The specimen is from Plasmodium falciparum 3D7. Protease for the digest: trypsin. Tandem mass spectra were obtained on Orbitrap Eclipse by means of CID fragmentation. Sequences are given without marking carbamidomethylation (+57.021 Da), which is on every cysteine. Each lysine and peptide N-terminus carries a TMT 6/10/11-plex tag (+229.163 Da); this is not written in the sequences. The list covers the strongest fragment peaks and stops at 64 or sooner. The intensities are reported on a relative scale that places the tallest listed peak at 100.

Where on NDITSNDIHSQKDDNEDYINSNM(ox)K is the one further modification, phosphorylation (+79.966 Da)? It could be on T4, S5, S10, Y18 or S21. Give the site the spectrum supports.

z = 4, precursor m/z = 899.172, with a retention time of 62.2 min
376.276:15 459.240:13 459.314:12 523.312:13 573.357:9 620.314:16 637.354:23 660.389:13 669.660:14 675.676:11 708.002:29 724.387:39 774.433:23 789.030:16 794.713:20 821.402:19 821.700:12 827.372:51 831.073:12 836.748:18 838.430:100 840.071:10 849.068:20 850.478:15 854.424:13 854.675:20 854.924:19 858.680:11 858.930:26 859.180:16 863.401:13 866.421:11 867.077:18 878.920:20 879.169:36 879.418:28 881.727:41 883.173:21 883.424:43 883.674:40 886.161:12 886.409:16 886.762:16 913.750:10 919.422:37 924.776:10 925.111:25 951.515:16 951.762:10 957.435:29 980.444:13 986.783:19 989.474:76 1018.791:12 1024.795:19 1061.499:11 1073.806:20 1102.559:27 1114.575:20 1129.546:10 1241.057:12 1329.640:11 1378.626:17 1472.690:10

Answer: S10 (NDITSNDIHS(ph)QKDDNEDYINSNM(ox)K). The ions b9(2+) at 620.314, b7 at 989.474 and b8 at 1102.559 fit S10 and not S5. b9(2+) at 620.314, b7 at 989.474 and b8 at 1102.559 can be matched with the modification on S10, but not with it on T4. The evidence from b14(3+) at 708.002, b17(3+) at 827.372 and y7 at 1114.575 fits S10 and not Y18.

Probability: 0.99
Ions assigned: 376.276 y1, 523.312 y2, 637.354 y3, 724.387 y4, 838.430 y5, 951.515 y6, 1114.575 y7, 1472.690 y10, 459.240 b2, 989.474 b7, 1102.559 b8, 620.314 b9(2+), 669.660 b13(3+), 1061.499 b14(2+), 708.002 b14(3+), 789.030 b16(3+), 827.372 b17(3+), 881.727 b18(3+), 1378.626 b19(2+), 919.422 b19(3+), 957.435 b20(3+), 459.314 y2-64, 573.357 y3-64, 660.389 y4-64, 774.433 y5-64, 821.402 y5-17, 1329.640 b19-98(2+), 883.173 precursor-64(4+), 883.424 precursor-64(4+) iso1, 883.674 precursor-64(4+) iso2